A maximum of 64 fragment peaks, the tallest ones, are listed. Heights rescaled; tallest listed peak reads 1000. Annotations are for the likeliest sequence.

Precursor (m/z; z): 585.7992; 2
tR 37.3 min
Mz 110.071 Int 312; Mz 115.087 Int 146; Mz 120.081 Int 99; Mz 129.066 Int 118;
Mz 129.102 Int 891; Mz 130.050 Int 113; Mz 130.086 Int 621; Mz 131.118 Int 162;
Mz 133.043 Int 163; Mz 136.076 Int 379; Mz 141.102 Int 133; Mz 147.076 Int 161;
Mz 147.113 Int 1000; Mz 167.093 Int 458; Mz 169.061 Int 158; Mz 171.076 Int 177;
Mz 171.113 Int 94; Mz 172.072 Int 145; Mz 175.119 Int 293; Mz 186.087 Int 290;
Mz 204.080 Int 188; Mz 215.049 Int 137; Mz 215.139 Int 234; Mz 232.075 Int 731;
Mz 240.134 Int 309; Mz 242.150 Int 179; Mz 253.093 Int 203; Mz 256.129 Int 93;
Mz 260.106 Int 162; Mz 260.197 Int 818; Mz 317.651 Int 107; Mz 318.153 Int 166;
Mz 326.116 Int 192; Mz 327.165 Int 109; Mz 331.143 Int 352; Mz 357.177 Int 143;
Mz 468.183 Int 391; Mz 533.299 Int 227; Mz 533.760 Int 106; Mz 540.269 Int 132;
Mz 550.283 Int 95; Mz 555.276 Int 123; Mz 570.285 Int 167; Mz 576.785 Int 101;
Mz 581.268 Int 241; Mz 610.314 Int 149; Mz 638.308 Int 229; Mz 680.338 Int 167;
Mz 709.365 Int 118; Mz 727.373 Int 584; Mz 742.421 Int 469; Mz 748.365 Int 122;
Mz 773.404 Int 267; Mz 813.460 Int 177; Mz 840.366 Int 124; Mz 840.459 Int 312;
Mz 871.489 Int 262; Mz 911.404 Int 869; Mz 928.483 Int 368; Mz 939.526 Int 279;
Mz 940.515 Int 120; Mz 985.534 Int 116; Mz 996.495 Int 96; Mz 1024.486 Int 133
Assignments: 110.071 Imm-H, 129.102 y_1-H2O+, 130.086 y_1-NH3+, 133.043 Imm-C(cam), 147.113 y_1+, 204.080 a_2+, 232.075 b_2+, 260.106 internal C[Carbamidomethyl]V, 260.197 y_2+, 331.143 b_3+, 468.183 internal H[Carbamidomethyl]GTD, 550.283 y_9++, 610.314 a_5+, 638.308 b_5+, 709.365 y_6-H2O+, 727.373 y_6+, 840.459 y_7+, 911.404 b_8+, 939.526 y_8+, 996.495 a_9+, 1024.486 b_9+
Sequence: AC[Carbamidomethyl]VIH[Carbamidomethyl]GTDLK
ID confidence: 70%
Alternatives: none of these [30%]
Precursor neutral mass: 1169.584 Da

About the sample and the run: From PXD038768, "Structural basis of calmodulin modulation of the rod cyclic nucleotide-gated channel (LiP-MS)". This sample is of Bos taurus origin. Recorded for this sample: material: rod outer segment membranes. Proteolysis: trypsin. MS2 spectra: HCD, acquired on Orbitrap Exploris 480.